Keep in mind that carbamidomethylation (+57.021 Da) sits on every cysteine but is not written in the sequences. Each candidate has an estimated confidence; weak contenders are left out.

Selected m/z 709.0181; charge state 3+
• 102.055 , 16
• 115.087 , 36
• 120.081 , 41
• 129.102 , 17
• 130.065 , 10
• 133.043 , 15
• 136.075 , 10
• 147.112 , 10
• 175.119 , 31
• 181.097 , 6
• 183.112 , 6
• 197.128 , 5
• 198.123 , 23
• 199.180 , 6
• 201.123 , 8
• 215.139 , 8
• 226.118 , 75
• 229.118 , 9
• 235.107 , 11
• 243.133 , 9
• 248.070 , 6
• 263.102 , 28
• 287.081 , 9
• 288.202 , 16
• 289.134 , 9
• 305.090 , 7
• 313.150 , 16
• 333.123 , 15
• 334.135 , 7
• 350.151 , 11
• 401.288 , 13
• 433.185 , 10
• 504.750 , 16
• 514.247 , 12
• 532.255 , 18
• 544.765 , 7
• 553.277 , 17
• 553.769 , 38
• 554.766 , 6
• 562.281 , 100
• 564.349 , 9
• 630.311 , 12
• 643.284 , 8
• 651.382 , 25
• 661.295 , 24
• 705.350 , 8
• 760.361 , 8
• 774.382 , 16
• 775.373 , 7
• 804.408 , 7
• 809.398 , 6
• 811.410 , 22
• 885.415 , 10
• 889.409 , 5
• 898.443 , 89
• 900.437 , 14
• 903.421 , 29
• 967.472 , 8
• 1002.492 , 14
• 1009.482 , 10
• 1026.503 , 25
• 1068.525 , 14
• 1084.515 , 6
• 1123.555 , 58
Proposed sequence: GSCKVEIEVPQSCSYILR (prob. 0.99)
Mods: only the fixed ones | Precursor mass error: -0.9 ppm | Share of listed intensity explained: 73% | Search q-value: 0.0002 | Protein match: Apolipoprotein B-100 isoform X1 (apobb.1, A0A1S3M8X5) | Residues: 67-84 | Taxon: Salmo salar | Neutral mass: 2124.032 Da | Order taken from the database: G1-C3
Identified fragments:
  102.055 E immonium
  133.043 C(cam) immonium
  136.075 Y immonium
  175.119 y1
  197.128 int VP
  198.123 int PQ-CO
  201.123 int VE-CO
  215.139 int EI-CO
  226.118 int PQ
  229.118 int VE
  243.133 int EI
  248.070 int SC
  287.081 b3-H2O
  288.202 y2
  289.134 int CK
  305.090 b3
  313.150 int PQS
  401.288 y3
  433.185 b4
  504.750 y8-H2O²⁺
  514.247 b5-H2O
  532.255 b5
  553.277 y9-H2O²⁺
  553.769 y9-NH3²⁺
  562.281 y9²⁺
  564.349 y4
  643.284 b6-H2O
  651.382 y5
  661.295 b6
  774.382 b7
  811.410 y6
  885.415 b8-H2O
  898.443 y7
  903.421 b8
  1002.492 b9
  1009.482 y8-NH3
  1026.503 y8
  1123.555 y9

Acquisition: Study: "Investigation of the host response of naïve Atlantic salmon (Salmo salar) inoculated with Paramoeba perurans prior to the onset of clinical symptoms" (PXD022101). Source organism: Salmo salar. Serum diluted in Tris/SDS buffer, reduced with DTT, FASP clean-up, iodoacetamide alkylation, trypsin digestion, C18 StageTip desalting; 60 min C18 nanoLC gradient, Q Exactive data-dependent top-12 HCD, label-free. Sample details: material: blood serum. Protein digestion was performed with trypsin. Acquisition: HCD on Q Exactive.